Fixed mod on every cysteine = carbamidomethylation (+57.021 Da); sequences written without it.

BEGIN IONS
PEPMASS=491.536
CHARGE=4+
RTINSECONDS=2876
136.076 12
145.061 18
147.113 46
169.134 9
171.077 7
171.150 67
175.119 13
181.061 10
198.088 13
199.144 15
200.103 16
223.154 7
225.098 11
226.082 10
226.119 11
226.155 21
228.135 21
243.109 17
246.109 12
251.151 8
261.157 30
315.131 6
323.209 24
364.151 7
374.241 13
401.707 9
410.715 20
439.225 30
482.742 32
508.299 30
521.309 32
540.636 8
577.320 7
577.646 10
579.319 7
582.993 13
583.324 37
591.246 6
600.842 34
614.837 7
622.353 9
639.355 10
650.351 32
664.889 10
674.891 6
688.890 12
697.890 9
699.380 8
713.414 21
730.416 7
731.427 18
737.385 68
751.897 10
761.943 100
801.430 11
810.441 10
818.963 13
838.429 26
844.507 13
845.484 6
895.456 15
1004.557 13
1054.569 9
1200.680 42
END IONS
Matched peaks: 147.113 = y1; 171.150 = a2; 199.144 = b2; 323.209 = int. PPK; 508.299 = y14^3+; 600.842 = y11^2+; 664.889 = y12^2+; 713.414 = y13^2+; 761.943 = y14^2+; 818.963 = y15^2+; 1004.557 = y9; 1200.680 = y11
Proposed sequence: VVQNPPKPVMTTRPTAVK
Conf.: 90%
PTMs: none
Formula: C87H151N25O24S
Intensity explained: 35%
Bonds covered: 8 of 17
Protein match: Formin-binding protein 4 (FNBP4, Q8N3X1)
Location: 85-102
Organism: Homo sapiens
Observed mass: 1962.115 Da
Residues whose order the peaks leave open: P8-V9, M10-V17

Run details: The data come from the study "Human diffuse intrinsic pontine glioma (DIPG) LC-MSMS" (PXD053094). The origin of the sample is Homo sapiens. The proteins underwent trypsin digestion. The fragmentation method was HCD, and the measurements were made on Q Exactive HF.